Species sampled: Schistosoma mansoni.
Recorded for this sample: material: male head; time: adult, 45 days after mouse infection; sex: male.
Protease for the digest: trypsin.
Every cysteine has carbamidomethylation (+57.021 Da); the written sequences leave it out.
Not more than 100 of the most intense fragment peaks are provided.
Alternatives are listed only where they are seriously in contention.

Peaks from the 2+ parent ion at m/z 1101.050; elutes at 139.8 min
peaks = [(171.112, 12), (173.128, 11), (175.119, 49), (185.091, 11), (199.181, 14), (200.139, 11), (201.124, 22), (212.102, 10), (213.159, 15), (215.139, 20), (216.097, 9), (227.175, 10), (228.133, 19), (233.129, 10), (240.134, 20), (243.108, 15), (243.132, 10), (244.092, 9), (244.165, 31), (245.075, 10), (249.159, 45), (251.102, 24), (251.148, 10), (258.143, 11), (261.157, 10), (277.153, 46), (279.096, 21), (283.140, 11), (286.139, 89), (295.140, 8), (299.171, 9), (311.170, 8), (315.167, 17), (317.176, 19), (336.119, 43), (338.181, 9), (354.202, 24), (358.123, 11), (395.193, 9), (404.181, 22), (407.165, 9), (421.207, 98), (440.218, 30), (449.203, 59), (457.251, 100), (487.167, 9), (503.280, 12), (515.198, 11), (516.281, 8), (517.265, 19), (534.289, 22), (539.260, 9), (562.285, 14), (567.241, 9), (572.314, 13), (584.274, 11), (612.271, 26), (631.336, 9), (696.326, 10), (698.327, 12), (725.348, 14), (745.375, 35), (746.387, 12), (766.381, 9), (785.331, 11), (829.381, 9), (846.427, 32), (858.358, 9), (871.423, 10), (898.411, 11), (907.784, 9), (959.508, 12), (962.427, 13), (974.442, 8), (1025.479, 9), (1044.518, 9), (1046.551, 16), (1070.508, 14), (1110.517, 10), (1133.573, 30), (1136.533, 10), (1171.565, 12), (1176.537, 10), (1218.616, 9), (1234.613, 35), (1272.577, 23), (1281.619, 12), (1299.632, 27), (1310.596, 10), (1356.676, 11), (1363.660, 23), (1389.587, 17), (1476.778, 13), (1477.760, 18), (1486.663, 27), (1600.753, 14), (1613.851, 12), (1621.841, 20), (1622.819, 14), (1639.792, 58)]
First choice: LGDYIYIETSSLTNQNIEK
Probability: 0.99
PTMs: none; Formula: C97H153N23O35; Theoretical neutral mass: 2200.0899 Da; Matched intensity: 36%; Cleavages seen: 15 of 18; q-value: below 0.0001; Organism: Schistosoma mansoni
Marked peaks: 171.11 (b2) | 258.14 (a3) | 286.14 (b3) | 336.12 (internal GDY) | 421.21 (a4) | 440.22 (internal YIY) | 449.20 (b4) | 503.28 (y4) | 534.29 (a5) | 562.29 (b5) | 631.34 (y5) | 725.35 (b6) | 745.38 (y6) | 846.43 (y7) | 959.51 (y8) | 1044.52 (y18++) | 1046.55 (y9) | 1133.57 (y10) | 1234.61 (y11) | 1363.66 (y12) | 1476.78 (y13) | 1622.82 (y14-NH3) | 1639.79 (y14)